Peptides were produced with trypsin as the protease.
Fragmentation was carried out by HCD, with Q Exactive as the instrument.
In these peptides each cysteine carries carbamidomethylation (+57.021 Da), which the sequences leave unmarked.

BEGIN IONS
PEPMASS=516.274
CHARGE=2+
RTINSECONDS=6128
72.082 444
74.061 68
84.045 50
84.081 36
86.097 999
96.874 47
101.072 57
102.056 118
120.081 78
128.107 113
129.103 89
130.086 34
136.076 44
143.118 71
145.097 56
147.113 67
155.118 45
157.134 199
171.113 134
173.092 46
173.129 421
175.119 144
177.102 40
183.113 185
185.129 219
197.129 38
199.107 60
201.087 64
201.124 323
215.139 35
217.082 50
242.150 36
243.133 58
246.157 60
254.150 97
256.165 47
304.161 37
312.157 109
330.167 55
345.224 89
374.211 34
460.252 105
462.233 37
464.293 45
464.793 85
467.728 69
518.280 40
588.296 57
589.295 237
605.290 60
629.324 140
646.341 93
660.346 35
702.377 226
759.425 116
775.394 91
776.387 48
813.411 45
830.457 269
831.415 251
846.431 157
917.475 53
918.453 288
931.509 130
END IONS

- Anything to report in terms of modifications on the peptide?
  Modifications to report: none.

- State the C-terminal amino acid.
  Arginine (R).

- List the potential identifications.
  LSELEDVAR
Conf.: 99%

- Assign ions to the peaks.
  175.12: y1; 246.16: y2; 345.22: y3; 460.25: y4; 589.30: y5; 702.38: y6; 831.42: y7; 918.45: y8; 201.12: b2; 330.17: b3; 813.41: y7-H2O; 183.11: b2-H2O; 312.16: b3-H2O; 173.13: a2; 143.12: internal VA-CO; 171.11: internal VA; 215.14: internal EL-CO; 217.08: internal SE; 243.13: internal EL; 72.08: imm V; 84.05: imm E-H2O; 86.10: imm L/I; 102.06: imm E

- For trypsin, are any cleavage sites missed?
  Count: 0.